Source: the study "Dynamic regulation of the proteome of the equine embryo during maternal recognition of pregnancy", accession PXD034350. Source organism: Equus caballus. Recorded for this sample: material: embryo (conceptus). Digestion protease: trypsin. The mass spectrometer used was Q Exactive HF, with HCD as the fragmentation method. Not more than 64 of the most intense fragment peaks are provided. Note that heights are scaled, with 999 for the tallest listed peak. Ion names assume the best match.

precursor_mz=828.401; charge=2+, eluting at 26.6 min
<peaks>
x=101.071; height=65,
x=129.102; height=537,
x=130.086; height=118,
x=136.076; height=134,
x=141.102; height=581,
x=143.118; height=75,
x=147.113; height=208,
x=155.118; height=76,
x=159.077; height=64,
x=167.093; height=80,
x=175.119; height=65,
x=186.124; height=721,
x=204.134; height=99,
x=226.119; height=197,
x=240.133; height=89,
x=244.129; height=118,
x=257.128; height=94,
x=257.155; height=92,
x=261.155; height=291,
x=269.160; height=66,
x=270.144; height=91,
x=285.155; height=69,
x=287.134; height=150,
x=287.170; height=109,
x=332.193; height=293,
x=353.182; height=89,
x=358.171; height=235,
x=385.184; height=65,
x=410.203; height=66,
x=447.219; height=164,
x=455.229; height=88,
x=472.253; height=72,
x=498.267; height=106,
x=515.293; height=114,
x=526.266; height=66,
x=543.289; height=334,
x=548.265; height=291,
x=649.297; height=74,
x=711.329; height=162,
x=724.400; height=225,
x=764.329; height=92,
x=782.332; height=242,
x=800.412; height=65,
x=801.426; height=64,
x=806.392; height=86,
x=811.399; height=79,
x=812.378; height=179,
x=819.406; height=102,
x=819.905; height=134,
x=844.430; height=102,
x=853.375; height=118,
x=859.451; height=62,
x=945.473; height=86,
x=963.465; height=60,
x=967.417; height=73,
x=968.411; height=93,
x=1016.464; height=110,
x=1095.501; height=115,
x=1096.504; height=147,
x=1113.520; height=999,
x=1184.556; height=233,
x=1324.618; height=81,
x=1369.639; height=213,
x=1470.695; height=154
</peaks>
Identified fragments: 101.071 is immonium Q | 129.102 is y1-H2O | 130.086 is y1-NH3 | 136.076 is immonium Y | 147.113 is y1 | 159.077 is int TG | 186.124 is b1 | 226.119 is int APG | 244.129 is y2-NH3 | 261.155 is y2 | 269.160 is b2-H2O | 270.144 is b2-NH3 | 287.134 is int TGQ | 287.170 is b2 | 332.193 is y3 | 358.171 is int TGQA | 447.219 is y4 | 455.229 is b4-NH3 | 472.253 is b4 | 515.293 is a5 | 526.266 is b5-NH3 | 543.289 is b5 | 548.265 is y5 | 711.329 is y6 | 812.378 is y7 | 819.406 is precursor-H2O 2+ | 819.905 is precursor-H2O 2+ isotope | 844.430 is b8 | 945.473 is b9 | 1016.464 is y9 | 1095.501 is y10-H2O | 1096.504 is y10-H2O isotope | 1113.520 is y10 | 1184.556 is y11 | 1324.618 is b12 | 1369.639 is y13 | 1470.695 is y14
Peptide matches:
1. (cam)-KTGQAPGFTYTDANK (0.85)
2. none of these (0.15)
PTMs: carbamidomethylation on the N-terminus
Theoretical neutral mass: 1654.7951 Da
From protein: Cytochrome c (CYCS, P00004)
Residues: 40-54
Species: Equus caballus
Neutral mass: 1654.787 Da